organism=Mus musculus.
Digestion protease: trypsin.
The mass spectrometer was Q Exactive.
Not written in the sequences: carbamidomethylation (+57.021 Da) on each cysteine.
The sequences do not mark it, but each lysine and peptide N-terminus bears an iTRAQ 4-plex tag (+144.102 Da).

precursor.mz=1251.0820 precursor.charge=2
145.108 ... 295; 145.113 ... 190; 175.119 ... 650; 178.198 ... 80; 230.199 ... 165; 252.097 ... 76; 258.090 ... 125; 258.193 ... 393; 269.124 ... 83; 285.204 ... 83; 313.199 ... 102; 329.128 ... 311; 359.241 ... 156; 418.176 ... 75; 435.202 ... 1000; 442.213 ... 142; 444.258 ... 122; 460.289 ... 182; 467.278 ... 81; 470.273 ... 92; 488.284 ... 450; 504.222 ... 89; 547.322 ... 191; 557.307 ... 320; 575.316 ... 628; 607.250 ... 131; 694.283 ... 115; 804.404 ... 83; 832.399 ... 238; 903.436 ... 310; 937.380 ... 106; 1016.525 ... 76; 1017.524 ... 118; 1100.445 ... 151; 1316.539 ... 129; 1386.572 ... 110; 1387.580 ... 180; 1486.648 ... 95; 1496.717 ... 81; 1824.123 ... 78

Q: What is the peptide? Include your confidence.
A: LTESPCALVASQYGWSGN(+0.98)MER (0.99)

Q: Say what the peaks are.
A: 145.108 is intact tag; 175.119 is y1; 230.199 is a1; 258.090 is internal PC; 258.193 is b1; 329.128 is internal PCA; 359.241 is b2; 418.176 is y3-17; 435.202 is y3; 442.213 is internal PCAL; 460.289 is a3; 470.273 is b3-18; 488.284 is b3; 547.322 is a4; 557.307 is b4-18; 575.316 is b4; 607.250 is y5; 694.283 is y6; 804.404 is a6; 832.399 is b6; 903.436 is b7; 937.380 is y8; 1016.525 is b8; 1100.445 is y9; 1386.572 is y12; 1387.580 is y12 13C

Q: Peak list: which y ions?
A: y1, y3, y5, y6, y8, y9 and y12.

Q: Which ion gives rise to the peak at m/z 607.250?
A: The signal at m/z 607.250 is annotated y5: the last 5 residues (GNMER), charge 1+.

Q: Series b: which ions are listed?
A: b1, b2, b3, b4, b6, b7 and b8.